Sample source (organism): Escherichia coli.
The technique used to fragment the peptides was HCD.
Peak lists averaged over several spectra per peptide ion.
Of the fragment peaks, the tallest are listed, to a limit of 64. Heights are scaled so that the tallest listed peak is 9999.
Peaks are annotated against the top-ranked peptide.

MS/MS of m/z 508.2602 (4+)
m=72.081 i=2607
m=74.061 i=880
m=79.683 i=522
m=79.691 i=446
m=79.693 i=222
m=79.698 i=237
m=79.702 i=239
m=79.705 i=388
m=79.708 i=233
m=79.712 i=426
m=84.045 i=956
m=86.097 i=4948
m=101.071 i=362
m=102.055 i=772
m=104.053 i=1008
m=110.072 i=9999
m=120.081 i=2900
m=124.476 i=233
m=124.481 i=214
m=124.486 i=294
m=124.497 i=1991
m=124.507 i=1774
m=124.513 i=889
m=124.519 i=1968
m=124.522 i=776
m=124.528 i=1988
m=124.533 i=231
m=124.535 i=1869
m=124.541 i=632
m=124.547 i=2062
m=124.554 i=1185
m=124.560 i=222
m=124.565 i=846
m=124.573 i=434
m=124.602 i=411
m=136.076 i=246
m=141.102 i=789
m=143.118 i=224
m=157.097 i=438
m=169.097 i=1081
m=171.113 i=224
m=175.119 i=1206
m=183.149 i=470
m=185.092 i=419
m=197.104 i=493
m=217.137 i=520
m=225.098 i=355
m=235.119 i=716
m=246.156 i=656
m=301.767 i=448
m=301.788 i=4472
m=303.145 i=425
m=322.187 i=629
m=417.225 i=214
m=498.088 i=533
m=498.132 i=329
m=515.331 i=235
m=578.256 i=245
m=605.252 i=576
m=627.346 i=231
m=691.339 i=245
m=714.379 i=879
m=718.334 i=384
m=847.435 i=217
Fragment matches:
110.072	imm(H)
86.097	imm(L/I)
120.081	imm(F)
175.119	y1
84.045	imm(E-H2O)
74.061	imm(T)
102.055	imm(E)
235.119	b2
515.331	y4
627.346	y5-NH3
417.225	b4-H2O
Proposed sequence: PHSLFSTDTDLTAENLLR, tentative